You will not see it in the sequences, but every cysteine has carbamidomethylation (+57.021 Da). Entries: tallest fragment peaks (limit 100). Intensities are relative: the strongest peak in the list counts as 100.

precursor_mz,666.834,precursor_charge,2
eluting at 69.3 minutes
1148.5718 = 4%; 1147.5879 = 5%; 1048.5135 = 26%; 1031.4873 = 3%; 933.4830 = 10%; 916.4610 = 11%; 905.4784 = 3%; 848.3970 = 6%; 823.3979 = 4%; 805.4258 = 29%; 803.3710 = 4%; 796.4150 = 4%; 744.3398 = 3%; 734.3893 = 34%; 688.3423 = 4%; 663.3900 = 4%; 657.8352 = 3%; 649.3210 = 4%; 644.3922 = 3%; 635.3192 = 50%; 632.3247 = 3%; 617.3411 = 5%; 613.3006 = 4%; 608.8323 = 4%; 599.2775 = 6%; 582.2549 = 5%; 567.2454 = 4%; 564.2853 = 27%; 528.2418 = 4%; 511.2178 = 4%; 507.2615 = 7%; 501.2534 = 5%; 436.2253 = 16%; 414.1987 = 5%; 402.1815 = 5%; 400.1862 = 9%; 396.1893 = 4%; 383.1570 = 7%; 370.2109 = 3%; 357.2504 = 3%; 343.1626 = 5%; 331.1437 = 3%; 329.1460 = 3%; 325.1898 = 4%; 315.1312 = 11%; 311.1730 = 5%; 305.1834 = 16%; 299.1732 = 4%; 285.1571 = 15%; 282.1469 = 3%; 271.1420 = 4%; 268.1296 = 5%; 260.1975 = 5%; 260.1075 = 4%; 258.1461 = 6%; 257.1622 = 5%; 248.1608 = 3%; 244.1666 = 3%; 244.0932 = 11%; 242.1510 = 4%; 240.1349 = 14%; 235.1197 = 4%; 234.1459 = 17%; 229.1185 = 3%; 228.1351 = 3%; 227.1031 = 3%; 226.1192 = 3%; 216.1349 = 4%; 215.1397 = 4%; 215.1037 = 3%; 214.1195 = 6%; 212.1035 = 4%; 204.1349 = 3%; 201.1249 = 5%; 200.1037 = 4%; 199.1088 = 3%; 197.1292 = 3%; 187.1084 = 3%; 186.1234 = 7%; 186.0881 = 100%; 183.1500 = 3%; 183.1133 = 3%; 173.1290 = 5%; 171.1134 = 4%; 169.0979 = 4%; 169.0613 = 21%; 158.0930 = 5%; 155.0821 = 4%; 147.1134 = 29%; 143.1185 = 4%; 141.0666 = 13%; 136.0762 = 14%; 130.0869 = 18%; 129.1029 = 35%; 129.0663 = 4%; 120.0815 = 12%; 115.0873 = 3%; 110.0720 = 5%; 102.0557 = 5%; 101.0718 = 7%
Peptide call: ANVDQAVAGAMASK - 0.99
Calculated mass: 1331.6503 Da
Bond coverage: 12 of 13
Neutral mass: 1331.653 Da
Order not shown by the fragments: A1-N2
Peaks accounted for:
101.0718 → immonium Q
129.0663 → internal AG
129.1029 → y(1)-H2O
130.0869 → y(1)-NH3
143.1185 → internal AV-CO
147.1134 → y(1)
158.0930 → a(2)
169.0613 → b(2)-NH3
171.1134 → internal AV
186.0881 → b(2)
186.1234 → internal NV-CO
187.1084 → internal VD-CO
200.1037 → internal QA
214.1195 → internal NV
215.1037 → internal VD
216.1349 → y(2)-H2O
228.1351 → internal VAG
234.1459 → y(2)
242.1510 → internal AVA
244.0932 → internal DQ
257.1622 → a(3)
260.1075 → internal GAM
268.1296 → b(3)-NH3
285.1571 → b(3)
299.1732 → internal QAV
305.1834 → y(3)
315.1312 → internal DQA
329.1460 → internal NVD
331.1437 → internal AGAM
343.1626 → internal VDQ
370.2109 → internal QAVA
383.1570 → b(4)-NH3
400.1862 → b(4)
414.1987 → internal VDQA
436.2253 → y(4)
507.2615 → y(5)
511.2178 → b(5)-NH3
528.2418 → b(5)
564.2853 → y(6)
582.2549 → b(6)-NH3
599.2775 → b(6)
635.3192 → y(7)
657.8352 → prec-H2O++
734.3893 → y(8)
805.4258 → y(9)
916.4610 → y(10)-NH3
933.4830 → y(10)
1031.4873 → y(11)-NH3
1048.5135 → y(11)
1147.5879 → y(12)

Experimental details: Organism(s): Homo sapiens. Fragmentation type: HCD.